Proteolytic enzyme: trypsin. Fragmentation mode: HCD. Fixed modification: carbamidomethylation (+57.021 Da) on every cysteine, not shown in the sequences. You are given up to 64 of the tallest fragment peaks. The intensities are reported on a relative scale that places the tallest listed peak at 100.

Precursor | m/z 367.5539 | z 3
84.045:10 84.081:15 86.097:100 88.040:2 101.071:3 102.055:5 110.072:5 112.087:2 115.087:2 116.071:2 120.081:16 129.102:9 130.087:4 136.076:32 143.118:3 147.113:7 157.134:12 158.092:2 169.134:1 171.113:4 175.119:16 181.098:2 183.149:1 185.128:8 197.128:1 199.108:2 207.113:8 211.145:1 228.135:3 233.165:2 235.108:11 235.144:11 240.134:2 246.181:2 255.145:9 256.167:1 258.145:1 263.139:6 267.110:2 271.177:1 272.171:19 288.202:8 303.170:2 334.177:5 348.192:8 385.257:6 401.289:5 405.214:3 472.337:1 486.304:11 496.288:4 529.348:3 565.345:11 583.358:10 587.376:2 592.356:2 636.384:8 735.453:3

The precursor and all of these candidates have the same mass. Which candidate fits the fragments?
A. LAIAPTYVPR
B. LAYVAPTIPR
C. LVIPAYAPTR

It's B: LAYVAPTIPR.

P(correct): 0.99
Peak labels:
175.119	y(1) +R
272.171	y(2) +P
385.257	y(3) +I
486.304	y(4) +T
583.358	y(5) +P
185.128	b(2) +LA
348.192	b(3) +Y
158.092	y(1)-NH3
255.145	y(2)-NH3
235.144	y(4)-NH3^2
565.345	y(5)-H2O
636.384	y(6)-H2O
735.453	y(7)-H2O
157.134	a(2)
143.118	int. VA-CO
171.113	int. VA
181.098	int. PT-H2O
183.149	int. IP-CO
199.108	int. PT
207.113	int. AY-CO
211.145	int. IP
235.108	int. AY
263.139	int. YV
334.177	int. AYV
405.214	int. AYVA
86.097	Imm-L/I
112.087	Imm-R-NH3
136.076	Imm-Y